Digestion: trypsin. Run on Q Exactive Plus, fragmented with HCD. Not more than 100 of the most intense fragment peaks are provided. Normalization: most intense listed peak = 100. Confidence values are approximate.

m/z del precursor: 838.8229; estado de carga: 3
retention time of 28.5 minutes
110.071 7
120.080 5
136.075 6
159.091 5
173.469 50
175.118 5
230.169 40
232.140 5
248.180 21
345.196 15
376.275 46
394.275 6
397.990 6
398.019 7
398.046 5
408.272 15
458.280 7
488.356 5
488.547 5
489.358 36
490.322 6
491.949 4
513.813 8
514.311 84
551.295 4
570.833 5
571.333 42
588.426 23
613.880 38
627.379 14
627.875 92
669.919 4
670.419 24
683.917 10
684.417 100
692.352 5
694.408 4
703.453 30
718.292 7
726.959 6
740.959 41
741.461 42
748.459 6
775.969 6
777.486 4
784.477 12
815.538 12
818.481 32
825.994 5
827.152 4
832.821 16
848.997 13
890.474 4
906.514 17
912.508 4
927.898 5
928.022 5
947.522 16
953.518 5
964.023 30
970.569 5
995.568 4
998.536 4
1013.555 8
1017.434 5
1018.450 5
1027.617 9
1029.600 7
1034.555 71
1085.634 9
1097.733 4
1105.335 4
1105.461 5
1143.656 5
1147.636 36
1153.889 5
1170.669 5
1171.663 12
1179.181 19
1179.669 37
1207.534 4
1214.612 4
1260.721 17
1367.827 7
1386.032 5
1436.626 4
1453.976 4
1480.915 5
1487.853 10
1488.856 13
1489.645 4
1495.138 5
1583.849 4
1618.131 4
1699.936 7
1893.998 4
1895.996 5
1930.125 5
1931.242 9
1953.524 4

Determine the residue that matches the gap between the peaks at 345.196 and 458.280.
Gap of 113.084 observed, consistent with residue mass 113.084 for leucine or isoleucine (L/I).

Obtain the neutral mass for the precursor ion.
Subtract 1.00728 from the m/z and multiply the result by 3: 2513.447 Da.

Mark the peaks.
376.275 y1 +K(tmt); 489.358 y2 +L; 588.426 y3 +V; 703.453 y4 +D; 818.481 y5 +D; 947.522 y6 +E; 1034.555 y7 +S; 1147.636 y8 +L; 1260.721 y9 +L; 1487.853 y11 +NL; 1699.936 y13 +PD; 1085.634 y15++ +IK(tmt); 345.196 b1 +(tmt)-D; 458.280 b2 +I; 815.538 b3 +K(tmt); 408.272 b3++; 1027.617 b5 +PD; 514.311 b5++; 571.333 b6++ +N; 627.875 b7++ +L; 1367.827 b8 +L; 684.417 b8++; 1480.915 b9 +L; 740.959 b9++; 784.477 b10++ +S; 848.997 b11++ +E; 906.514 b12++ +D; 964.023 b13++ +D; 1013.555 b14++ +V; 832.821 p-H2O+++; 230.169 cleaved tag; 741.461 b9++ 13C; 1488.856 y11 13C

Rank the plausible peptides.
1) (tmt)-DIK(tmt)PDNLLLSEDDVLK(tmt): 99%

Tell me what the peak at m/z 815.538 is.
The ion b3 gives the peak at m/z 815.538; it corresponds to the first 3 residues (DIK), charge 1+.

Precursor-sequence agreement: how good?
Calculation gives m/z 838.8260, hence an error of -3.7 ppm.

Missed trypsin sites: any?
None were missed.